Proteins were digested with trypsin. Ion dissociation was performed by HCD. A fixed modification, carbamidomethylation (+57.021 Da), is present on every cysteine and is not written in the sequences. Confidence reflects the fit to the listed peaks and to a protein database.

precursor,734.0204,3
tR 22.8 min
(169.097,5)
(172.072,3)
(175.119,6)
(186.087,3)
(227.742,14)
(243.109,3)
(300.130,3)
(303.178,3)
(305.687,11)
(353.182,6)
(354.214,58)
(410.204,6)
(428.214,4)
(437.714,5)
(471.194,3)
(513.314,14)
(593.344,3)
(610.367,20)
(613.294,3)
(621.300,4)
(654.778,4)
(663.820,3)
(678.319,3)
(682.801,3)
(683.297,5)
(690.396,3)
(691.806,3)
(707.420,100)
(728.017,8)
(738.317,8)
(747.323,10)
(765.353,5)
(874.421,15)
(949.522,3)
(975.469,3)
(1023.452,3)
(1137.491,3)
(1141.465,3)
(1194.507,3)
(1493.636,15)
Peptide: PAPSGPGGGSGGGSGGGGGGQPPPLQR [90%]
Modified residues: none; Monoisotopic mass: 2199.0417 Da; Backbone bonds with an ion: 15 of 26; Residues the ladder does not order: P1-A2, P3-S4, P6-G8, G11-S14, G19-Q21, P24-L25
Peaks accounted for:
169.097,b(2)
172.072,int. GGG
175.119,y(1)
186.087,int. GQ
243.109,int. GGQ
300.130,int. GGGQ
303.178,y(2)
305.687,y(5)++
353.182,b(4)
354.214,y(6)++
410.204,b(5)
513.314,y(4)
593.344,y(5)-NH3
610.367,y(5)
621.300,b(8)
678.319,b(9)
690.396,y(6)-NH3
707.420,y(6)
728.017,prec-H2O+++
765.353,b(10)
949.522,y(9)
1023.452,b(14)
1137.491,b(16)
1194.507,b(17)
1493.636,b(21)